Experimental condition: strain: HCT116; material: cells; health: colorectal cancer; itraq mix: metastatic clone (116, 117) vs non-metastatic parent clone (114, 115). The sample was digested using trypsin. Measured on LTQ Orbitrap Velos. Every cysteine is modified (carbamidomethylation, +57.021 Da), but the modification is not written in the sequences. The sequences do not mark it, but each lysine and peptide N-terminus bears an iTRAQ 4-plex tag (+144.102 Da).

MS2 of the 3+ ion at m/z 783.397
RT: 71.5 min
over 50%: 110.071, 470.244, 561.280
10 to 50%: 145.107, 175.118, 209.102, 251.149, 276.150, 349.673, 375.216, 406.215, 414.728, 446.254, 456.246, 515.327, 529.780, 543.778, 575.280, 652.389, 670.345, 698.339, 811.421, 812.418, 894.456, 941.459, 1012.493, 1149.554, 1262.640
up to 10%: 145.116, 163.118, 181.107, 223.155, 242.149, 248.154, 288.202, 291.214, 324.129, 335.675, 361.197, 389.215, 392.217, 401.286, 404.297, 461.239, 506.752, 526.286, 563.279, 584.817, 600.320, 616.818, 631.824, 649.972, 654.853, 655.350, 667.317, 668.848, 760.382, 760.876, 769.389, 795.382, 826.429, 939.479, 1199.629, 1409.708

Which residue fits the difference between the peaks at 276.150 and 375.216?
The separation is 99.066, consistent with valine (V) at residue mass 99.068.

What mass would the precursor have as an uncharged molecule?
With 1.00728 as the proton mass, (m/z − 1.00728) × 3 = 2347.169 Da.

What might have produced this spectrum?
MVADHLQFLHAECHNIIR - secure, 99%

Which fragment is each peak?
ion	m/z
y1	175.118
y2	288.202
y3	401.286
y4	515.327
y5	652.389
y6	812.418
y7	941.459
y8	1012.493
y8^2+	506.752
y9	1149.554
y9^2+	575.280
y10	1262.640
y10^2+	631.824
y11	1409.708
y12^2+	769.389
y14^2+	894.456
b1	276.150
b2	375.216
b3	446.254
b4	561.280
b5	698.339
b5^2+	349.673
b6	811.421
b6^2+	406.215
b7	939.479
b7^2+	470.244
b8^2+	543.778
b9	1199.629
b9^2+	600.320
b10^2+	668.848
y6-17	795.382
y12-17^2+	760.876
b7-18^2+	461.239
b12-17^2+	760.382
a1	248.154
a5	670.345
internal-HA-28	181.107
internal-HA	209.102
internal-HL-28	223.155
internal-LQ	242.149
internal-HL	251.149
internal-ADH	324.129
internal-LQF	389.215
Imm-H	110.071
cleaved tag	145.107